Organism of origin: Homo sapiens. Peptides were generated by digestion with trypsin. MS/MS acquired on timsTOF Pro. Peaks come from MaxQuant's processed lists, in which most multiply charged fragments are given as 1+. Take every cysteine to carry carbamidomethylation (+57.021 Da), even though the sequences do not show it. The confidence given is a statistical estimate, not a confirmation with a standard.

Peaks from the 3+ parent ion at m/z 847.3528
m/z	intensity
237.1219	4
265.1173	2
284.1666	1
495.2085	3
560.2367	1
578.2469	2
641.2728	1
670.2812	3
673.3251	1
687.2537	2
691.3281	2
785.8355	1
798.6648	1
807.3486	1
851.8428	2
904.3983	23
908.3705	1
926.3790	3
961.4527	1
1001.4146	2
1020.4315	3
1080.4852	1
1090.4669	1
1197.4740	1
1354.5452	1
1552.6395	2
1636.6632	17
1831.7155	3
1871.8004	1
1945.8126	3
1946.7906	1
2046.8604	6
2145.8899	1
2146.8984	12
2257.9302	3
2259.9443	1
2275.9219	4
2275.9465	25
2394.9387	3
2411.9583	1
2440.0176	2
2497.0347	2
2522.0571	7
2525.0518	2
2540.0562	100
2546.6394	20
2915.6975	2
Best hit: TYETTLEKCCAAADPHECYAK, carrying a sodium ion in place of a proton (+21.982 Da) at an undetermined site
Estimated confidence: weak
Other contenders: none
Observed mass: 2539.037 Da
Identified fragments:
- precursor, 2540.0562
- y19, 2275.9465
- y7, 904.3983
- b14, 1636.6632
- y18, 2146.8984
- a2, 237.1219
- y15, 1831.7155
- y19-H2O, 2257.9302
- b4, 495.2085
- y5, 670.2812
- b5-H2O, 578.2469
- y8-H2O, 1001.4146
- b2, 265.1173
- b6-H2O, 691.3281
- internal PHECY, 687.2537
- y6, 807.3486
- y9, 1090.4669
- b20 2+, 1197.4740